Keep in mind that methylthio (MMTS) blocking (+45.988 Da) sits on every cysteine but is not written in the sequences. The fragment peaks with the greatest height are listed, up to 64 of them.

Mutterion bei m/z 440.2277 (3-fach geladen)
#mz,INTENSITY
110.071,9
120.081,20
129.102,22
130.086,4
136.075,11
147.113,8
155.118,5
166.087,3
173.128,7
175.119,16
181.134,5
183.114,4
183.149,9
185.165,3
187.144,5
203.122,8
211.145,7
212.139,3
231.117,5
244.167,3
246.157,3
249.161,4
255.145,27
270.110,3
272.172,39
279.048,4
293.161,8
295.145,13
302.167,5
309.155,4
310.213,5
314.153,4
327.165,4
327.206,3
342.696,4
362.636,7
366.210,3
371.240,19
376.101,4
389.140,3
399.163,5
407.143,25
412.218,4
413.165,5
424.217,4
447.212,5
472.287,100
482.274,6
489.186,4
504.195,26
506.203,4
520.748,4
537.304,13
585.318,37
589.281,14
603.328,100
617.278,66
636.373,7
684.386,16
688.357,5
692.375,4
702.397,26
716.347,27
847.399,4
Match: KCEPIVMTVPR, near certain, 99%
Chemical formula: C56H99N15O15S3
Theoretical neutral mass: 1317.6607 Da
Precursor error: +0.4 ppm
Bond coverage: 8 of 10
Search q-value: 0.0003
Order not shown by the fragments: K1-E3
Ions assigned: 175.12 (y1) | 272.17 (y2) | 371.24 (y3) | 472.29 (y4) | 603.33 (y5) | 302.17 (y5^2+) | 702.40 (y6) | 407.14 (b3) | 504.20 (b4) | 617.28 (b5) | 716.35 (b6) | 255.15 (y2-NH3) | 585.32 (y5-H2O) | 293.16 (y5-H2O^2+) | 684.39 (y6-H2O) | 342.70 (y6-H2O^2+) | 589.28 (a5) | 688.36 (a6) | 183.15 (int. PI-CO) | 203.12 (int. VM-CO) | 211.15 (int. PI) | 231.12 (int. VM) | 279.05 (int. CE) | 310.21 (int. PIV) | 376.10 (int. CEP) | 489.19 (int. CEPI)

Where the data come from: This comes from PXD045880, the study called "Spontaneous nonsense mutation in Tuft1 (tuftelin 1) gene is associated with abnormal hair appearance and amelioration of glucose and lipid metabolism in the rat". The sample was sourced from Rattus norvegicus. Recorded for this sample: strain: BXH6 recombinant inbred; material: liver; genotype: wild type. The peptides come from proteins digested with trypsin. Acquisition: HCD on Orbitrap Exploris 480.